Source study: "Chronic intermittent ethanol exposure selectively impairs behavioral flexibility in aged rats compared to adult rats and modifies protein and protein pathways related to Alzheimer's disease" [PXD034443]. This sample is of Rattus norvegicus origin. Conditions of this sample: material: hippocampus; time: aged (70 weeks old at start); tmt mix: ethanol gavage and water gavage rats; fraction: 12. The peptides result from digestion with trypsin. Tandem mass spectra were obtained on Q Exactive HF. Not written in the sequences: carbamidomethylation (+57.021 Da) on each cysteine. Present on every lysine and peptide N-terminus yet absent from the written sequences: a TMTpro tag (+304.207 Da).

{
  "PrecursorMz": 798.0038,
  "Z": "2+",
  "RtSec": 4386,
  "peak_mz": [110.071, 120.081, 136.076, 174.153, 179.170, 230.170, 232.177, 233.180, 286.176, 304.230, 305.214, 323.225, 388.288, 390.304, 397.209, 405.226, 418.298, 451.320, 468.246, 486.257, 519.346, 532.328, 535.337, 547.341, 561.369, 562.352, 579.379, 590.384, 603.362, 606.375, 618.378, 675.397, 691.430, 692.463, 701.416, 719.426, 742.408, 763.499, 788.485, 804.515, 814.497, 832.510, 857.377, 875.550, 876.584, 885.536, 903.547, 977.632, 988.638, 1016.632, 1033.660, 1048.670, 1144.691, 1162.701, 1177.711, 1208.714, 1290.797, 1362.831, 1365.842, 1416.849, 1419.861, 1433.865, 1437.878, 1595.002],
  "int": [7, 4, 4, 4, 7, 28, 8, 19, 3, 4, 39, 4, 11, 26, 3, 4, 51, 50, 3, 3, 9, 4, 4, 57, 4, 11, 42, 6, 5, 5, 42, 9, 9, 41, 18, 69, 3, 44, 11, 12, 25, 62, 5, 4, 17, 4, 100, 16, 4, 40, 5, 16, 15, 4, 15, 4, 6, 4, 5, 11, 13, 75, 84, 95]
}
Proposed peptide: LEATLALQK
Confidence: confident
Modified residues: only the fixed ones
Precursor error: -1.3 ppm
Intensity explained: 72%
Cleavages seen: 8 of 8
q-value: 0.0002
Stretches of unproven order: none
Labelled peaks: 286.176 int ATL | 305.214 cleaved tag | 390.304 a1 | 418.298 b1 | 451.320 y1 | 519.346 a2 | 547.341 b2 | 561.369 y2-H2O | 562.352 y2-NH3 | 579.379 y2 | 590.384 a3 | 618.378 b3 | 691.430 a4 | 692.463 y3 | 701.416 b4-H2O | 719.426 b4 | 763.499 y4 | 804.515 a5 | 814.497 b5-H2O | 832.510 b5 | 875.550 a6 | 876.584 y5 | 885.536 b6-H2O | 903.547 b6 | 977.632 y6 | 988.638 a7 | 1016.632 b7 | 1048.670 y7 | 1144.691 b8 | 1177.711 y8 | 1595.002 p